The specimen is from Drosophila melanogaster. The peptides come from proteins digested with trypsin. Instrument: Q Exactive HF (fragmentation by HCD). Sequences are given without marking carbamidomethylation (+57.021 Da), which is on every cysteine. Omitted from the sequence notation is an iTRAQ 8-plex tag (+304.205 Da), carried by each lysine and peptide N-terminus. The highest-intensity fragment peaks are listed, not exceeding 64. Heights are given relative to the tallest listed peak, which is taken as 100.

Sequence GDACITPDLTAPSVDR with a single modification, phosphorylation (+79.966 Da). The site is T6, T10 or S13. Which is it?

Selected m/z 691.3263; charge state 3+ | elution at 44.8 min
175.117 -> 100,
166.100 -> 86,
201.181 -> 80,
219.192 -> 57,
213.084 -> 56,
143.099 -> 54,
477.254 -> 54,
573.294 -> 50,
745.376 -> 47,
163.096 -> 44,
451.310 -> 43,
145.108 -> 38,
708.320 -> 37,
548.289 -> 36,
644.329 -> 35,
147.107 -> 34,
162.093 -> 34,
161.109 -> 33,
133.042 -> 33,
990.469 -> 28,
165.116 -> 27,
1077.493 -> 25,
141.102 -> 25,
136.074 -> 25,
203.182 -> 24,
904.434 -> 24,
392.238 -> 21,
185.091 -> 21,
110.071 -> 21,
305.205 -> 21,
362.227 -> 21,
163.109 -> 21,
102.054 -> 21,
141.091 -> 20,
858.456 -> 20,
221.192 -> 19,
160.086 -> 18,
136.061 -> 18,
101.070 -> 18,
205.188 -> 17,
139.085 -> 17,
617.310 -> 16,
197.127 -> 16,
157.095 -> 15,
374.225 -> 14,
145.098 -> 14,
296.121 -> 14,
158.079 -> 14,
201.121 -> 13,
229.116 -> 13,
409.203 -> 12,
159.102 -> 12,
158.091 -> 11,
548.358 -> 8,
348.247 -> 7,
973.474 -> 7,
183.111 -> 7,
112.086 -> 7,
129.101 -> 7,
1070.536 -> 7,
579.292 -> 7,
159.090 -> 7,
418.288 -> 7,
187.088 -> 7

The fragment evidence, y7 at 745.376, y8 at 858.456 and y9 at 973.474, agrees with T6 but not with T10. The ion evidence from y5 at 573.294, y6 at 644.329 and y7 at 745.376 matches a modified T6 and not a modification on S13. T6 is the site: GDACIT(+79.97)PDLTAPSVDR.

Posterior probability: 99%
Labelled peaks:
112.086 imm R-17
133.042 imm C(cam)
158.091 y1-17
175.117 y1
362.227 b1
477.254 b2
548.289 b3
573.294 y5
644.329 y6
708.320 b4
745.376 y7
858.456 y8
904.434 b6-98
973.474 y9
1070.536 y10